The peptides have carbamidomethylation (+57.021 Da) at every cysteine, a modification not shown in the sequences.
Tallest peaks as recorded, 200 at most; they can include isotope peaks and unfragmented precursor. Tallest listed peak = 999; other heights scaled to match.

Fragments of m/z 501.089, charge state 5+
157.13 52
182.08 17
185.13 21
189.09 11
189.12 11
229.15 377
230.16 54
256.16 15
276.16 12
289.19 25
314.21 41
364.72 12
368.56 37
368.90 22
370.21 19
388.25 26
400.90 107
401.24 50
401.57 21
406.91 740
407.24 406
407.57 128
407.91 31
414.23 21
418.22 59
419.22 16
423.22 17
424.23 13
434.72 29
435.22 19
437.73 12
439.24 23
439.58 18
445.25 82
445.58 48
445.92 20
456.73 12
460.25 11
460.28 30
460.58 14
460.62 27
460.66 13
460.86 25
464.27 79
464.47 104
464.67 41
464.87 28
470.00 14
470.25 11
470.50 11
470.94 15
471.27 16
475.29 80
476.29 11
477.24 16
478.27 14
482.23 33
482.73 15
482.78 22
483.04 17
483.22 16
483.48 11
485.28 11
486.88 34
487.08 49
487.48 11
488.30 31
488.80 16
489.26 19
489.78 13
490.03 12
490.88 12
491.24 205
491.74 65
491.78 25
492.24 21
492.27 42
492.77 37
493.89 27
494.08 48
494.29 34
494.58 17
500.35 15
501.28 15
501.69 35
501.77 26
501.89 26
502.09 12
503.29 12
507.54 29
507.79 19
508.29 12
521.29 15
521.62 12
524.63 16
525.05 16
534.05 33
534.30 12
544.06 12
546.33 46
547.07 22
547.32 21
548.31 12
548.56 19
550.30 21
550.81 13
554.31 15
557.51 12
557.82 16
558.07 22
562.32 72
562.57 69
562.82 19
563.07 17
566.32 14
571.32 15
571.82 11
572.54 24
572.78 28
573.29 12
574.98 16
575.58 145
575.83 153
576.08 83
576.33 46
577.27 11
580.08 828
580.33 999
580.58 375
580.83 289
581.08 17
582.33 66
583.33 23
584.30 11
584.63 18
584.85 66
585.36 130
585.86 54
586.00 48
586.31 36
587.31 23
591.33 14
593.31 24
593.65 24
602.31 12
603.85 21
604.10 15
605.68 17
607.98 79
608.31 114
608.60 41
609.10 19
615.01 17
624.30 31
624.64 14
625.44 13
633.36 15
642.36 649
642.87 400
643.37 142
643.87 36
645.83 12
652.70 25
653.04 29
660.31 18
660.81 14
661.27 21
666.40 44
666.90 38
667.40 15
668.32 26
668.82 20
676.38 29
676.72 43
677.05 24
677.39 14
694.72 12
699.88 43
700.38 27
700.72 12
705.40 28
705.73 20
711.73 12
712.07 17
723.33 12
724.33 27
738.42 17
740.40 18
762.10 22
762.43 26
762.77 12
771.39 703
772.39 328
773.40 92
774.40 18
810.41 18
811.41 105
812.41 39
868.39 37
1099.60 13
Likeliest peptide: AIAIKKVSELDDDKTKTVASVAKA (99%)
PTMs: none; Elemental formula: C109H193N29O37; Explained intensity: 33%; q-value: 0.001; Organism: Chlamydomonas reinhardtii; Precursor neutral mass: 2500.409 Da; Order not shown by the fragments: S8-E9, L10-D11, T15-K16, T17-V18, K23-A24
Identified fragments:
mz,ion
406.91,y12+++
642.36,b12++
407.24,y12+++ isotope
642.87,b12++ isotope
643.37,b12++ 2nd isotope
407.57,y12+++ 2nd isotope
464.47,y22^5 isotope
445.25,y13+++
475.29,y5+
464.27,y22^5
584.85,b11++
157.13,a2+
487.08,y23^5 isotope
586.00,b16+++
445.58,y13+++ isotope
546.33,y6+
676.72,b19+++ isotope
699.88,b13++
464.67,y22^5 2nd isotope
368.56,y11+++
643.87,b12++ 3rd isotope
486.88,y23^5
407.91,y12+++ 3rd isotope
488.30,y10++
676.38,b19+++
653.04,b18+++ isotope
705.40,b20+++
464.87,y22^5 3rd isotope
700.38,b13++ isotope
388.25,y4+
762.43,b22+++ isotope
289.19,y3+
652.70,b18+++
677.05,b19+++ 2nd isotope
593.65,y17+++ isotope
593.31,y17+++
368.90,y11+++ isotope
762.10,b22+++
185.13,b2+
705.73,b20+++ isotope
445.92,y13+++ 2nd isotope
712.07,y20+++ isotope
738.42,b21+++
488.80,y10++ isotope
633.36,b12-H2O++
256.16,b3+
521.29,y15+++
677.39,b19+++ 3rd isotope
625.44,b6+
521.62,y15+++ isotope
711.73,y20+++
364.72,y8-H2O++
762.77,b22+++ 2nd isotope
476.29,y5+ isotope

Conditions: The analysed material came from Chlamydomonas reinhardtii. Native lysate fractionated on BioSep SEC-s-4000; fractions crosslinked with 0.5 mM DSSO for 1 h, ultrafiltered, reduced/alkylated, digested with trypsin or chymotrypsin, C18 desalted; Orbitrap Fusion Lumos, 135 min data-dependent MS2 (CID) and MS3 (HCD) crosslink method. Recorded for this sample: run type: fraction series; strain: UTEX 90; material: whole-cell native extract; treatment: DSSO crosslinking (0.5 mM, 1 hour); extract: size exclusion chromatography fraction of native extract; fraction: SEC fraction 14. The protease here was chymotrypsin. Note that the data were acquired on Orbitrap Fusion Lumos with CID fragmentation.